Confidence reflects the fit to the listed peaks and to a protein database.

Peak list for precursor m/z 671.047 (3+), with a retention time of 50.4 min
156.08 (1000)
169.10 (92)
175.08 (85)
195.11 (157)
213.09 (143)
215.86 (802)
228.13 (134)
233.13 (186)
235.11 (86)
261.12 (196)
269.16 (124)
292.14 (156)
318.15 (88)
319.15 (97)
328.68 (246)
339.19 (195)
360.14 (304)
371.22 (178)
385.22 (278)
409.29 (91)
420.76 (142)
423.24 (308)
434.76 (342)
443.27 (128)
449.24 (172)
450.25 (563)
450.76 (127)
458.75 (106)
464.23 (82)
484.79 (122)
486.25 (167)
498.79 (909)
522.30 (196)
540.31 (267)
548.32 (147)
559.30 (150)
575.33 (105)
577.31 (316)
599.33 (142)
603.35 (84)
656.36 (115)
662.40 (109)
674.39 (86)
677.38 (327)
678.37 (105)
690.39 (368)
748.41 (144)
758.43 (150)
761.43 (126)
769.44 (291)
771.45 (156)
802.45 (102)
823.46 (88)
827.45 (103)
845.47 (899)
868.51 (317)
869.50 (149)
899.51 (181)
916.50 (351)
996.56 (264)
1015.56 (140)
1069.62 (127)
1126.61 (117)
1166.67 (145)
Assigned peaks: y(1) +H = 156.08 | y(2) +L = 269.16 | y(5) +GTL = 540.31 | y(6) +H = 677.38 | y(6)++ = 339.19 | y(7) +A = 748.41 | y(8) +P = 845.47 | y(8)++ = 423.24 | y(9) +A = 916.50 | y(9)++ = 458.75 | y(10) +V = 1015.56 | b(2) +PP = 195.11 | b(5) +PGH = 486.25 | b(6) +I = 599.33 | b(7) +G = 656.36 | b(7)++ = 328.68 | b(8) +L = 769.44 | b(8)++ = 385.22 | b(9) +V = 868.51 | b(9)++ = 434.76 | b(10) +Q = 996.56 | b(10)++ = 498.79 | b(11)++ +V = 548.32 | b(12) +A = 1166.67 | y(5)-H2O = 522.30 | y(8)-H2O = 827.45 | y(11)-NH3 = 1126.61 | y(16)-NH3++ = 823.46 | b(12)-NH3++ = 575.33 | int(AP) = 169.10 | int(VQ) = 228.13 | int(PAHGT) = 464.23 | int(PPGHIG) = 559.30 | int(PAHGTL) = 577.31
Candidates:
- PPPGHIGLVQVAPAHGTLLH (0.99)
Modifications: none
Formula: C93H147N27O23
Explained intensity: 62%
Bond coverage: 14 of 19
Protein: Uncharacterized protein (HERILL_LOCUS4053, A0A7R8UJ14)
Location: 18-37
Observed mass: 2010.119 Da

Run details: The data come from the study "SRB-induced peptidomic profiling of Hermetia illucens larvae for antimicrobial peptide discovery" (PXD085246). The sample under study is from Hermetia illucens. The samples were not digested with a protease. Spectra from Q Exactive HF-X, fragmentation method HCD.